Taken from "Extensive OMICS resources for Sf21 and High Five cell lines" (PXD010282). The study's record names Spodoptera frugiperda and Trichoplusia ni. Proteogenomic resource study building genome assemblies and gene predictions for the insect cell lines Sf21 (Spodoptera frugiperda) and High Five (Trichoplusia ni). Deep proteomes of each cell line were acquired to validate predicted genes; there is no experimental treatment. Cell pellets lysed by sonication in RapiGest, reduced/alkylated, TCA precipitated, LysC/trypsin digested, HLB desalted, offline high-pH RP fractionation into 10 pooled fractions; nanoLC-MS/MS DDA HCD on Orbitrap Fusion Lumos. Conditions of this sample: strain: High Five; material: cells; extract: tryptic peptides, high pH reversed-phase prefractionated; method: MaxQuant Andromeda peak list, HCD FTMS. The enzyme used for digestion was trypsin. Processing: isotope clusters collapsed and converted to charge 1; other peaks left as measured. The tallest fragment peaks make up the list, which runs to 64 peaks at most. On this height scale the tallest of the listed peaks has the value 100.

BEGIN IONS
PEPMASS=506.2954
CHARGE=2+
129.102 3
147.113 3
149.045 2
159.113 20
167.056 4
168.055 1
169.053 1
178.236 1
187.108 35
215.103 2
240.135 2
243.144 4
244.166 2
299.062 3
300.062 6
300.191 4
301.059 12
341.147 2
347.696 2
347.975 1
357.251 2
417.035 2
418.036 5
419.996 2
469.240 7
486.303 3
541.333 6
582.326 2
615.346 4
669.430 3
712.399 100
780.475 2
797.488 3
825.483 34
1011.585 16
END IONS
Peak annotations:
m/z 147.113: y1 +K
m/z 244.166: y2 +P
m/z 486.303: y4 +NK
m/z 615.346: y5 +E
m/z 712.399: y6 +P
m/z 825.483: y7 +L
m/z 187.108: b2 +SV
m/z 300.191: b3 +L
m/z 129.102: y1-H2O
m/z 347.696: y6-H2O 2+
m/z 159.113: a2
m/z 1011.585: parent
m/z 243.144: internal-NK
m/z 341.147: internal-PEN
m/z 469.240: internal-PENK
Likeliest peptide: SVLPENKPK, very high
Elemental formula: C45H78N12O14 | Theoretical neutral mass: 1010.5760 Da | Error: +0.2 ppm | Matched intensity: 79% | Bonds covered: 6 of 8 | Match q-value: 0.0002 | Taxon: Trichoplusia ni